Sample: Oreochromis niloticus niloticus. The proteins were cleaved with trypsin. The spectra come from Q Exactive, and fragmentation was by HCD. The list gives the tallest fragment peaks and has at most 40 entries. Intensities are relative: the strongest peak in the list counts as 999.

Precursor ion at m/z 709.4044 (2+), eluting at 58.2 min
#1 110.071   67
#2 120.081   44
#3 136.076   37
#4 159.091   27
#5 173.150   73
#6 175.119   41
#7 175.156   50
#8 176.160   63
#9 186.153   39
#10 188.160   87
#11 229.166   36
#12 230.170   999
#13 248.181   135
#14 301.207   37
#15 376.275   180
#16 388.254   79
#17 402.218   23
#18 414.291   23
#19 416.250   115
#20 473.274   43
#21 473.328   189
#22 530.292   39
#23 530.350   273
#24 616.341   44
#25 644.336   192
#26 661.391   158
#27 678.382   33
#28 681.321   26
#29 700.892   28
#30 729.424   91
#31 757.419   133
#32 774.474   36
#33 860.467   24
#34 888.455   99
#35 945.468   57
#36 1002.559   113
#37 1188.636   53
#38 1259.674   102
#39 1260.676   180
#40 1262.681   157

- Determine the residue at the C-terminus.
  Lysine [K].

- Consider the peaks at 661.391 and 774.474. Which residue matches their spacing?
  Observed 113.083, residue mass 113.084, matched to leucine or isoleucine (L/I).

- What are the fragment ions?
  230.17 is whole tag; 530.35 is y3; 644.34 is b4; 473.33 is y2; 376.28 is y1; 661.39 is y4; 757.42 is b5; 416.25 is b1; 1002.56 is y8; 888.46 is b6; 729.42 is a5; 388.25 is a1; 616.34 is a4; 473.27 is b2; 530.29 is b3; 774.47 is y5; 700.89 is parent-NH3^2; 159.09 is imm. W; 860.47 is a6

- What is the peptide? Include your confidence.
    [TMT6plex]-WGGNIMGPK[TMT6plex] (very high)